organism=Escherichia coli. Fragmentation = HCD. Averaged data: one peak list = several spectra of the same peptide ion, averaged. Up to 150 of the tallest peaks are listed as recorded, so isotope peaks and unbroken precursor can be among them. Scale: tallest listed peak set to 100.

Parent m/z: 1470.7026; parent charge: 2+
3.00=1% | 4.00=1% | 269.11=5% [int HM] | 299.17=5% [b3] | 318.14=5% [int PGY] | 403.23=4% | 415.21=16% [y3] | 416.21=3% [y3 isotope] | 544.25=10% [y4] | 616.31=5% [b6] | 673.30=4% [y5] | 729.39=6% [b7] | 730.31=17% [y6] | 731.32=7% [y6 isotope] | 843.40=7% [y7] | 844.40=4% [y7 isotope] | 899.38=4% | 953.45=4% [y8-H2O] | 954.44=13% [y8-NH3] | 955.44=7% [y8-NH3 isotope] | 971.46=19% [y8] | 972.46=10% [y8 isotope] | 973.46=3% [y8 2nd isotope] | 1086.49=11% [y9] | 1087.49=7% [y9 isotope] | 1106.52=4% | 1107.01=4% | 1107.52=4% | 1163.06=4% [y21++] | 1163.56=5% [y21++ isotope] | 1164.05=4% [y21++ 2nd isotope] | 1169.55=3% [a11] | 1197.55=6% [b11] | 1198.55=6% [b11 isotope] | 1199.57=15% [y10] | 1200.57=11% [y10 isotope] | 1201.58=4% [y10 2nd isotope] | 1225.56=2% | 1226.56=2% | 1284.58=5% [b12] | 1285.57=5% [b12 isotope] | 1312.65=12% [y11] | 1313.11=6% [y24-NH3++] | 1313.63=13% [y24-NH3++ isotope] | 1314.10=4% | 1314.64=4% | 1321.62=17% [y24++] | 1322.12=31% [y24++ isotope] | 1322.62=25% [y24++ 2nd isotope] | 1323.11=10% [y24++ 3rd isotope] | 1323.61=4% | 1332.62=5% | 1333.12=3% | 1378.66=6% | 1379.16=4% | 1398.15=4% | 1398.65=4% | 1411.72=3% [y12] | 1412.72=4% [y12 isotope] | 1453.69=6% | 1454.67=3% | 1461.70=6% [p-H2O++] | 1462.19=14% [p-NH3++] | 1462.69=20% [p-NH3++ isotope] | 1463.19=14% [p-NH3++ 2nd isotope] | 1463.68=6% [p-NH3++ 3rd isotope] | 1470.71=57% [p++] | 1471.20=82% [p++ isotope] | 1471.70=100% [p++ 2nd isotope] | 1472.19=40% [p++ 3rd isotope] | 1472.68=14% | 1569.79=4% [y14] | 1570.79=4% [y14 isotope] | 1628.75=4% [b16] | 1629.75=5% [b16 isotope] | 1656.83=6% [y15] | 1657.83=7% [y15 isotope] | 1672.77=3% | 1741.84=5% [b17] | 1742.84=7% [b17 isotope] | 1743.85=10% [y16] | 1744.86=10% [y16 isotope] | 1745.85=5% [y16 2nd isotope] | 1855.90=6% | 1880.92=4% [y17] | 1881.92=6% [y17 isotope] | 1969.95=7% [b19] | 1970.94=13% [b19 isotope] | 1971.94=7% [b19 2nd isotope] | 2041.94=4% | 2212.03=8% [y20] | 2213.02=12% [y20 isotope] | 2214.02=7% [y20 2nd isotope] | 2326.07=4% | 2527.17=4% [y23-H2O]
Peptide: ANLPGYLGNC(cam)HSSGTVILDQLGEEHMK
Probability correct: 99%
Modifications: carbamidomethylation on C10
Chemical formula: C125H198N36O42S2
Share of listed intensity explained: 89%
Protein match: Phosphopentomutase (deoB, P0A6K6)
Organism: Escherichia coli